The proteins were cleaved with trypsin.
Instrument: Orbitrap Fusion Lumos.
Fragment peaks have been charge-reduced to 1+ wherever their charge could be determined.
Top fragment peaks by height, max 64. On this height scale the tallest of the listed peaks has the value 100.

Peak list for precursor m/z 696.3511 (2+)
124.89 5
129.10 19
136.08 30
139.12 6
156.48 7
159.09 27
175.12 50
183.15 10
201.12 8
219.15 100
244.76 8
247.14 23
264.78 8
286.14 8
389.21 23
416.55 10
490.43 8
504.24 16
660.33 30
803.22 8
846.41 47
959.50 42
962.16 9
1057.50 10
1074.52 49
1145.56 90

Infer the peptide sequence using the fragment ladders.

Neutral mass 1390.688 Da (precursor m/z 696.3511, 2+).

For the y series, read from the C-terminus and start from water plus a proton (19.018):
y1 175.12: +156.10 = R
y3 389.21: +214.09 = possibly D + V
y4 504.24: +115.03 = D
y? 660.33: +156.09 = possibly R, or G + V
y? 846.41: +186.08 = W
y? 959.50: +113.09 = L/I
y? 1074.52: +115.02 = D
y? 1145.56: +71.04 = A
Gap between the last y ion and the whole peptide (MH+): 246.13 = possibly F + V

From these steps alone: [246.13]ADLW[156.09]D[214.09]R. Each L may be isoleucine.

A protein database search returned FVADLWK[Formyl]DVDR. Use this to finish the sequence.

246.13: FV, 246.137 by calculation
156.09: K[Formyl], 156.090 by calculation
214.09: VD, 214.095 by calculation
Calculated mass 1390.688 Da; observed 1390.688 Da.

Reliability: 90%
Assignments:
y1+ +R	175.12
y3+ +VD	389.21
y4+ +D	504.24
y5+ +K[Formyl]	660.33
y6+ +W	846.41
y7+ +L	959.50
y8+ +D	1074.52
y9+ +A	1145.56
b2+ +FV	247.14
y8-NH3+	1057.50
a2+	219.15
internal VAD	286.14
immonium W	159.09